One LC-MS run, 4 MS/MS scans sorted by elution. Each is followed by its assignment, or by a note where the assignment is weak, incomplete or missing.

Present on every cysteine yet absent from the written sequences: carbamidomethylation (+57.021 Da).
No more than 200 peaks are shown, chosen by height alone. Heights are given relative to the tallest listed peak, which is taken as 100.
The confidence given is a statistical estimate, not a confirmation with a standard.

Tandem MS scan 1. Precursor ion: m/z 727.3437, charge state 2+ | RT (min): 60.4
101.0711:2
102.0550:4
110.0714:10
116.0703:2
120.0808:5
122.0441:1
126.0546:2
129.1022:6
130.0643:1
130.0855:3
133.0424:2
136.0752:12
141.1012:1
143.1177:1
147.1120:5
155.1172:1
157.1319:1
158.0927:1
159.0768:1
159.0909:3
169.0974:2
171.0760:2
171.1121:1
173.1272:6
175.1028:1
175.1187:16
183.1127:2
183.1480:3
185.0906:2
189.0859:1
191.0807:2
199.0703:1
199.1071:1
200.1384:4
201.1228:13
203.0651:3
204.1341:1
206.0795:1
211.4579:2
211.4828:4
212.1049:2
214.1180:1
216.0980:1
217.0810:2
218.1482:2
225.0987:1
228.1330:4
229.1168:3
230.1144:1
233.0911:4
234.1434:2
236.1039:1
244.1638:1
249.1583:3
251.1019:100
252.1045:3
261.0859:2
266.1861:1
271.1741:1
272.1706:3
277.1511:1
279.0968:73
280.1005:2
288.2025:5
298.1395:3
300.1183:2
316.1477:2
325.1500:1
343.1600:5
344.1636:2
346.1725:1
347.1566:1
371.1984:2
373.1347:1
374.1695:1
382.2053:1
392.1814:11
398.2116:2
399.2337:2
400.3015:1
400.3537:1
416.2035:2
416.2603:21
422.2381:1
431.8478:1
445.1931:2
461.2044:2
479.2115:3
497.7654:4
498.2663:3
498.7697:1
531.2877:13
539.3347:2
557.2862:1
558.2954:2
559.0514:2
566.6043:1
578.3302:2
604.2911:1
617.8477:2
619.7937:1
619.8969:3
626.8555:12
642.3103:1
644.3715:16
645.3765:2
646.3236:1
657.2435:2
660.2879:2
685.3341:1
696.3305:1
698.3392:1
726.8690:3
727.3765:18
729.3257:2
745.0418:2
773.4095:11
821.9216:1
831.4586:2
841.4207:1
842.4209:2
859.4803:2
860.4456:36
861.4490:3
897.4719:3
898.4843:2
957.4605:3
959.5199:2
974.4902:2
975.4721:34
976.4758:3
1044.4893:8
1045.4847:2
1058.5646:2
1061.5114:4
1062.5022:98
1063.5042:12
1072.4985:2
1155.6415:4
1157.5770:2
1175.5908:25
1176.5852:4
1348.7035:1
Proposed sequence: DYLSDSELN(+0.98)QLR
Est. probability: 0.98
Modified residues: deamidation on N9; Formula: C61H96N16O25; Order not fixed by the main ion series: D1-Y2
Fragment assignments: 101.0711 imm Q, 102.0550 imm E, 136.0752 imm Y, 158.0927 y1-NH3, 173.1272 int(LS-CO), 175.1187 y1, 183.1127 int(LS-H2O), 189.0859 int(SE-CO), 199.0703 int(SE-H2O), 201.1228 int(LS), 203.0651 int(SD), 217.0810 int(SE), 229.1168 int(LN(+0.98)), 249.1583 int(YL-CO), 251.1019 a2, 252.1045 a2 isotope, 261.0859 b2-H2O, 271.1741 y2-NH3, 277.1511 int(YL), 279.0968 b2, 280.1005 b2 isotope, 288.2025 y2, 298.1395 int(LSD-H2O), 316.1477 int(LSD), 374.1695 b3-H2O, 392.1814 b3, 399.2337 y3-NH3, 416.2603 y3, 445.1931 int(DSEL), 461.2044 b4-H2O, 479.2115 b4, 531.2877 y4, 644.3715 y5, 645.3765 y5 isotope, 773.4095 y6, 860.4456 y7, 861.4490 y7 isotope, 957.4605 y8-H2O, 975.4721 y8, 976.4758 y8 isotope, 1044.4893 y9-H2O, 1045.4847 y9-H2O isotope, 1062.5022 y9, 1063.5042 y9 isotope, 1157.5770 y10-H2O, 1175.5908 y10, 1176.5852 y10 isotope

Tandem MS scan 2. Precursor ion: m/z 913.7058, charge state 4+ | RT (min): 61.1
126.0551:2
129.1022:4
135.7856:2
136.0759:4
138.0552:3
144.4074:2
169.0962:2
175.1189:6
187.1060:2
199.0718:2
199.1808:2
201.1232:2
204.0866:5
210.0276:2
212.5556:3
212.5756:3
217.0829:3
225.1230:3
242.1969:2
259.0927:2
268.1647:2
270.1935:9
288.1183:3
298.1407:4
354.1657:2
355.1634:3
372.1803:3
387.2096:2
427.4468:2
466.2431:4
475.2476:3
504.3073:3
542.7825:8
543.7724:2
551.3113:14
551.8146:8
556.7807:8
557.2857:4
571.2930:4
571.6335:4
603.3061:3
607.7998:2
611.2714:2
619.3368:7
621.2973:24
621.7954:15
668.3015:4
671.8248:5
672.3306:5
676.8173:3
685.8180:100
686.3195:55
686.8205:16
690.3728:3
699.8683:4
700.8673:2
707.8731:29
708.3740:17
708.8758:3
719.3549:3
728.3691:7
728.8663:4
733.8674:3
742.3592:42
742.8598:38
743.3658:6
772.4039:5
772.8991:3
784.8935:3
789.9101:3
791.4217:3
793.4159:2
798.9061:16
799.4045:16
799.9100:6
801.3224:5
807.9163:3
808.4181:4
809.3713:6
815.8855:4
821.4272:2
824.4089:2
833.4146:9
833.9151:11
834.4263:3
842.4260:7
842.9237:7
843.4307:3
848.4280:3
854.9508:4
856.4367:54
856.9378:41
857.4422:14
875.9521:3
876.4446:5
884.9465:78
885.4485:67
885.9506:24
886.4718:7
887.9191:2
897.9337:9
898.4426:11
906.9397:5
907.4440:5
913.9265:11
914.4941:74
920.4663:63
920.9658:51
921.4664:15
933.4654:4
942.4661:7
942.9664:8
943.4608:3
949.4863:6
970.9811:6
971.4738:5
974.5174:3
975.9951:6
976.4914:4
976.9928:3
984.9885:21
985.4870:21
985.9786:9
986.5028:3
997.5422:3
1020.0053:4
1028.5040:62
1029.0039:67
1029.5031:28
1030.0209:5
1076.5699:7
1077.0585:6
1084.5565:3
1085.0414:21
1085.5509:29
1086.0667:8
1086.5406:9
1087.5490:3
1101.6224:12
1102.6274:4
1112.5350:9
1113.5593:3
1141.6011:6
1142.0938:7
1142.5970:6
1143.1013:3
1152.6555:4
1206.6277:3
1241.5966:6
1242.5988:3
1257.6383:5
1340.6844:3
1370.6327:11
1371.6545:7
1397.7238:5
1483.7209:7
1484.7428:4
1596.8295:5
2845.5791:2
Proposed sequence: RLPHN(+0.98)ATTGYEELLSEAGPAEPTDSSGALQGGLRR
Est. probability: 0.98
Modified residues: deamidation on N5; Formula: C154H247N47O56; Order not fixed by the main ion series: R1-L2, P3-H4, T8-G9, P22-D24, S25-R34
Fragment assignments: 136.0759 imm Y, 169.0962 int(PA), 175.1189 y1, 199.0718 int(SE-H2O), 201.1232 int(LS), 217.0829 int(SE), 242.1969 a2, 259.0927 int(EE), 270.1935 b2, 288.1183 int(N(+0.98)AT), 298.1407 int(PAE), 354.1657 int(EEL-H2O), 355.1634 int(EAGP), 372.1803 int(EEL), 387.2096 b7-H2O^2+, 466.2431 b9-H2O^2+, 475.2476 b9^2+, 504.3073 b4, 542.7825 y11-NH3^2+, 551.3113 y11^2+, 551.8146 y11^2+ isotope, 556.7807 b10^2+, 557.2857 b10^2+ isotope, 571.2930 y17^3+, 571.6335 y17^3+ isotope, 611.2714 int(PAEPTD), 619.3368 b5, 621.2973 b11^2+, 621.7954 b11^2+ isotope, 676.8173 b12-H2O^2+, 685.8180 b12^2+, 686.3195 b12^2+ isotope, 686.8205 b12^2+ 2nd isotope, 690.3728 b6, 707.8731 y14^2+, 708.3740 y14^2+ isotope, 708.8758 y14^2+ 2nd isotope, 733.8674 b13-NH3^2+, 742.3592 b13^2+, 742.8598 b13^2+ isotope, 743.3658 b13^2+ 2nd isotope, 772.4039 y15^2+, 772.8991 y15^2+ isotope, 789.9101 b14-H2O^2+, 791.4217 b7, 798.9061 b14^2+, 799.4045 b14^2+ isotope, 799.9100 b14^2+ 2nd isotope, 807.9163 y16^2+, 808.4181 y16^2+ isotope, 833.4146 b15-H2O^2+, 833.9151 b15-NH3^2+, 834.4263 b15-NH3^2+ isotope, 842.4260 b15^2+, 842.9237 b15^2+ isotope, 843.4307 b15^2+ 2nd isotope, 856.4367 y17^2+, 856.9378 y17^2+ isotope, 857.4422 y17^2+ 2nd isotope, 875.9521 y18-H2O^2+, 876.4446 y18-NH3^2+, 884.9465 y18^2+, 885.4485 y18^2+ isotope, 885.9506 y18^2+ 2nd isotope, 897.9337 b16-H2O^2+, 898.4426 b16-NH3^2+, 906.9397 b16^2+, 907.4440 b16^2+ isotope, 920.4663 y19^2+, 920.9658 y19^2+ isotope, 921.4664 y19^2+ 2nd isotope, 933.4654 b17-H2O^2+, 942.4661 b17^2+, 942.9664 b17^2+ isotope, 943.4608 b17^2+ 2nd isotope, 949.4863 b9, 970.9811 b18^2+, 971.4738 b18^2+ isotope, 975.9951 y20-H2O^2+, 976.4914 y20-H2O^2+ isotope, 976.9928 y20-H2O^2+ 2nd isotope, 984.9885 y20^2+, 985.4870 y20^2+ isotope, 985.9786 y20^2+ 2nd isotope, 997.5422 y10-NH3, 1020.0053 y21-NH3^2+, 1028.5040 y21^2+, 1029.0039 y21^2+ isotope, 1029.5031 y21^2+ 2nd isotope, 1030.0209 y21^2+ 3rd isotope, 1084.5565 a10, 1085.0414 y22^2+, 1085.5509 y22^2+ isotope, 1086.0667 y22^2+ 2nd isotope, 1101.6224 y11, 1102.6274 y11 isotope, 1112.5350 b10, 1141.6011 y23^2+, 1142.0938 y23^2+ isotope, 1142.5970 y23^2+ 2nd isotope, 1143.1013 y23^2+ 3rd isotope, 1241.5966 b11, 1242.5988 b11 isotope, 1370.6327 b12, 1371.6545 y27-H2O^2+, 1397.7238 y14-NH3, 1483.7209 b13, 1484.7428 b13 isotope, 1596.8295 b14

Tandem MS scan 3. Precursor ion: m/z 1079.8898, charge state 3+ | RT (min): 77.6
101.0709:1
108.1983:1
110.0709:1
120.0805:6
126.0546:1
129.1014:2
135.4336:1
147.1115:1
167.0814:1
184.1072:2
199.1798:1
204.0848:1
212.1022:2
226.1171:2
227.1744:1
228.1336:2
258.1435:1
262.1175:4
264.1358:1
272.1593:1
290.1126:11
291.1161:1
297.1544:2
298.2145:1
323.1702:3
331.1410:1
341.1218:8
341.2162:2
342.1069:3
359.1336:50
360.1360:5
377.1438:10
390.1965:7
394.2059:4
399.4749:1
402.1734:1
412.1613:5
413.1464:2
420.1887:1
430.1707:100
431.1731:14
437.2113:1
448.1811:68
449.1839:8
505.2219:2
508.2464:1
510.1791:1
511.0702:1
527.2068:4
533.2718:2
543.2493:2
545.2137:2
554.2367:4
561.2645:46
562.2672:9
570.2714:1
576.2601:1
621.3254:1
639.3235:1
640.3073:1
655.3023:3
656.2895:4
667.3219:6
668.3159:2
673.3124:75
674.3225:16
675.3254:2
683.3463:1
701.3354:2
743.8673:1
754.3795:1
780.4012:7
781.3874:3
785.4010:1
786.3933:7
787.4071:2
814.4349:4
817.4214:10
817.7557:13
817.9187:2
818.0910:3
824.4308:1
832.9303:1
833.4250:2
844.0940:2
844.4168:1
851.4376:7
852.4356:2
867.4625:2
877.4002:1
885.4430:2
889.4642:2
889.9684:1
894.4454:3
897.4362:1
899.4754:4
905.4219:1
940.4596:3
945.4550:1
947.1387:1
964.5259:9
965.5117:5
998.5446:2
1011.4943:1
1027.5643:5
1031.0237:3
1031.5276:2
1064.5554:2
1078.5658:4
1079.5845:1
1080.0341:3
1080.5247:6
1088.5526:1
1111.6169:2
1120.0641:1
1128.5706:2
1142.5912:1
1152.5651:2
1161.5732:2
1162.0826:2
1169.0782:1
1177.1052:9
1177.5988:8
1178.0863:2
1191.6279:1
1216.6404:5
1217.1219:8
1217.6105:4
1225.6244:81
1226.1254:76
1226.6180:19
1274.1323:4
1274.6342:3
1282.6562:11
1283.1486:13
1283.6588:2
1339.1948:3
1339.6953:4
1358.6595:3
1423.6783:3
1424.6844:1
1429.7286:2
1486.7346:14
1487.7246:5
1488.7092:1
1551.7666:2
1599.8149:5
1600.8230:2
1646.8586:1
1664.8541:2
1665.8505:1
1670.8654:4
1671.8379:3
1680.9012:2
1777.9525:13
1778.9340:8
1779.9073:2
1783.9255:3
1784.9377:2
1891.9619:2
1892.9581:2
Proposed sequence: (+27.99)-NFSAIINPPQACILAIGASEDKLIPADNEK
Est. probability: 0.90
Modified residues: formylation on the N-terminus; Formula: C142H229N37O47S; Order not fixed by the main ion series: N1-F2, A11-I13, S19-E20, N28-E29
Fragment assignments: 101.0709 imm Q, 120.0805 imm F, 129.1014 y1-H2O, 147.1115 y1, 184.1072 int(NP-CO), 199.1798 int(II-CO), 212.1022 int(NP), 226.1171 int(PQ), 227.1744 int(II), 228.1336 int(IN), 258.1435 y2-H2O, 262.1175 a2, 272.1593 int(SAI), 290.1126 b2, 291.1161 b2 isotope, 297.1544 int(PQA), 298.2145 int(AII), 323.1702 int(PPQ), 341.2162 int(IIN), 359.1336 b3-H2O, 360.1360 int(QAC), 377.1438 b3, 390.1965 y3, 394.2059 int(PPQA), 420.1887 a4, 430.1707 b4-H2O, 431.1731 b4-H2O isotope, 437.2113 int(NPPQ), 448.1811 b4, 449.1839 b4 isotope, 505.2219 y4, 527.2068 int(PADNE), 533.2718 a5, 543.2493 b5-H2O, 554.2367 int(PPQAC), 561.2645 b5, 562.2672 b5 isotope, 570.2714 int(PQACI), 576.2601 y5, 655.3023 y6-H2O, 656.2895 y6-NH3, 667.3219 int(PPQACI), 668.3159 int(PPQACI) isotope, 673.3124 y6, 674.3225 y6 isotope, 675.3254 y6 2nd isotope, 683.3463 int(PQACIL), 743.8673 y14^2+, 786.3933 y7, 787.4071 y7 isotope, 885.4430 b8, 899.4754 y8, 1027.5643 y9, 1064.5554 y20^2+, 1120.0641 y21-NH3^2+, 1128.5706 y21^2+, 1142.5912 y10, 1161.5732 b22-NH3^2+, 1162.0826 b22-NH3^2+ isotope, 1177.1052 y22^2+, 1177.5988 y22^2+ isotope, 1178.0863 y22^2+ 2nd isotope, 1216.6404 y23-H2O^2+, 1217.1219 y23-NH3^2+, 1217.6105 y23-NH3^2+ isotope, 1225.6244 y23^2+, 1226.1254 y23^2+ isotope, 1226.6180 y23^2+ 2nd isotope, 1282.6562 y24^2+, 1283.1486 y24^2+ isotope, 1283.6588 y24^2+ 2nd isotope, 1339.1948 y25^2+, 1339.6953 y25^2+ isotope, 1358.6595 y12, 1429.7286 y13, 1486.7346 y14, 1487.7246 y14 isotope, 1488.7092 y14 2nd isotope, 1599.8149 y15, 1600.8230 y15 isotope, 1670.8654 y16, 1783.9255 y17, 1784.9377 y17 isotope

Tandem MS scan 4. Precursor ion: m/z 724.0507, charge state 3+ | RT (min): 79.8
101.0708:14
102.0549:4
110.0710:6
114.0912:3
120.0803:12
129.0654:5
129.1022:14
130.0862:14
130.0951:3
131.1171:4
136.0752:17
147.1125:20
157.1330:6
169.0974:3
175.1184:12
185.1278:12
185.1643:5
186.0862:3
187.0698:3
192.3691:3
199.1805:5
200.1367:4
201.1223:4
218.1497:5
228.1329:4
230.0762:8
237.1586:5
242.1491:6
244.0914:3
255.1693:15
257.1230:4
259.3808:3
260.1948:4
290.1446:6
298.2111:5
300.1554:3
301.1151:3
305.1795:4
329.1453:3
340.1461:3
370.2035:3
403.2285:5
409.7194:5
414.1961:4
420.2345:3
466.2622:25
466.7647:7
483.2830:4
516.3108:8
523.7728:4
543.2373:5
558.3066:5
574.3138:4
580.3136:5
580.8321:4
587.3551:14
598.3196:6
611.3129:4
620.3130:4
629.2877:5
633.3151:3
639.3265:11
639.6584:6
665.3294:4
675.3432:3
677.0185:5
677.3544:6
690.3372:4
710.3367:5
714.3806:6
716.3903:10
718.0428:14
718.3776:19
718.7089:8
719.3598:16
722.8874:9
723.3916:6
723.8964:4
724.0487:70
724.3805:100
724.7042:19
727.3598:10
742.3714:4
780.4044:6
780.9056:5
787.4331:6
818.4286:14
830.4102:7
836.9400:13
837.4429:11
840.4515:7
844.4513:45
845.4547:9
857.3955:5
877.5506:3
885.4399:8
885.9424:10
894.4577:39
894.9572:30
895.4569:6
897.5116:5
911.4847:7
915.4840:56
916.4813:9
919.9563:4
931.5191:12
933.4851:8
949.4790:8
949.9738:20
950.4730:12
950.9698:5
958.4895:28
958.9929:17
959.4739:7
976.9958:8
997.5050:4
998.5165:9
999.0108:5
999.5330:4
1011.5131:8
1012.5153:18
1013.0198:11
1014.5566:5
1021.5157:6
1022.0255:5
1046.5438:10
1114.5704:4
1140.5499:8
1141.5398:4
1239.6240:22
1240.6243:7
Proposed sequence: (+27.99)-ILQDIDRELDLVERESAK
Est. probability: 0.75
Fragment assignments: 101.0708 imm Q, 102.0549 imm E, 114.0912 a1, 129.1022 y1-H2O, 130.0862 y1-NH3, 147.1125 y1, 200.1367 y2-H2O, 201.1223 y2-NH3, 218.1497 y2, 237.1586 b2-H2O, 242.1491 int(LQ), 244.0914 int(QD), 255.1693 b2, 305.1795 y3, 409.7194 y7^2+, 466.2622 y8^2+, 466.7647 y8^2+ isotope, 523.7728 y9^2+, 580.3136 y10^2+, 611.3129 b10-H2O^2+, 620.3130 b10^2+, 639.3265 y16^3+, 639.6584 y16^3+ isotope, 677.0185 y17^3+, 677.3544 y17^3+ isotope, 714.3806 y12-NH3^2+, 718.0428 parent-H2O^3+, 718.3776 parent-H2O^3+ isotope, 718.7089 parent-H2O^3+ 2nd isotope, 719.3598 y6, 724.0487 parent^3+, 724.3805 parent^3+ isotope, 724.7042 parent^3+ 2nd isotope, 780.4044 y13^2+, 780.9056 y13^2+ isotope, 818.4286 y7, 836.9400 y14^2+, 837.4429 y14^2+ isotope, 885.4399 y15-H2O^2+, 885.9424 y15-NH3^2+, 894.4577 y15^2+, 894.9572 y15^2+ isotope, 895.4569 y15^2+ 2nd isotope, 931.5191 y8, 933.4851 b15^2+, 949.4790 y16-H2O^2+, 949.9738 y16-NH3^2+, 950.4730 y16-NH3^2+ isotope, 950.9698 y16-NH3^2+ 2nd isotope, 958.4895 y16^2+, 958.9929 y16^2+ isotope, 976.9958 b16^2+, 1011.5131 b8, 1012.5153 b17^2+, 1013.0198 b17^2+ isotope, 1046.5438 y9, 1239.6240 b10, 1240.6243 b10 isotope

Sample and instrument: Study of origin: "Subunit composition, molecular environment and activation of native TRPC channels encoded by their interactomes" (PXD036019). The study's record names Mus musculus and Rattus norvegicus. Digestion: trypsin.